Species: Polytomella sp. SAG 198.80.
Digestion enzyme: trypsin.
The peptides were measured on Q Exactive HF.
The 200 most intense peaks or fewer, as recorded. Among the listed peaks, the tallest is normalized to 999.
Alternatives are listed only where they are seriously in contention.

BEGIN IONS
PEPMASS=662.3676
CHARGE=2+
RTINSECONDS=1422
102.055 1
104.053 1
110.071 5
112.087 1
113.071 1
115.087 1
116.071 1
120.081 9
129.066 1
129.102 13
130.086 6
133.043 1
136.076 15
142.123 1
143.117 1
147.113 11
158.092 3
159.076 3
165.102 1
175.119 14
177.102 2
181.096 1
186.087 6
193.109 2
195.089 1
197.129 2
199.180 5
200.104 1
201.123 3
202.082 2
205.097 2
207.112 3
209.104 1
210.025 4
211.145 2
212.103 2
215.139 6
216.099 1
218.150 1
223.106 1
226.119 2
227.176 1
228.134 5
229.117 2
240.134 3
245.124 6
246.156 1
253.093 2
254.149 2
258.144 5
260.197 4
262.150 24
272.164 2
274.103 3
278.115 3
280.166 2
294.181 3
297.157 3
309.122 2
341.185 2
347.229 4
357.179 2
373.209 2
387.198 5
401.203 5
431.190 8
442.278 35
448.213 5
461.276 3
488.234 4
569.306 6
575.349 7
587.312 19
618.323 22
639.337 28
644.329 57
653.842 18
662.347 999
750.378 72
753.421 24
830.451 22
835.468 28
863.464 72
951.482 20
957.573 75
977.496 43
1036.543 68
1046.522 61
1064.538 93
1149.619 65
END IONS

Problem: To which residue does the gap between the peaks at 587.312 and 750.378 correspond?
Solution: Gap of 163.066 observed, consistent with residue mass 163.063 for tyrosine (Y).

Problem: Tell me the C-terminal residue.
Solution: Lysine, symbol K.

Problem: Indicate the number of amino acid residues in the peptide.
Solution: The peptide has 11 residues.

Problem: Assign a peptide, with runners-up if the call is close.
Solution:
1) RTELSYLNSLK (very strong, 99%)

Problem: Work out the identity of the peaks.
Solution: [(147.113, "y1+"), (260.197, "y2+"), (347.229, "y3+"), (461.276, "y4+"), (387.198, "b3+"), (587.312, "b5+"), (750.378, "b6+"), (863.464, "b7+"), (977.496, "b8+"), (1064.538, "b9+"), (129.102, "y1-H2O+"), (130.086, "y1-NH3+"), (1149.619, "y10-H2O+"), (569.306, "b5-H2O+"), (1046.522, "b9-H2O+"), (835.468, "a7+"), (1036.543, "a9+"), (201.123, "int. LS"), (202.082, "int. NS"), (228.134, "int. LN"), (102.055, "Imm-E"), (112.087, "Imm-R-NH3"), (136.076, "Imm-Y")]

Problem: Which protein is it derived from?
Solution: V-type proton ATPase subunit a (PPAR00522_LOCUS18692, A0A7S0VDC6, Polytomella parva), residues 552 to 562.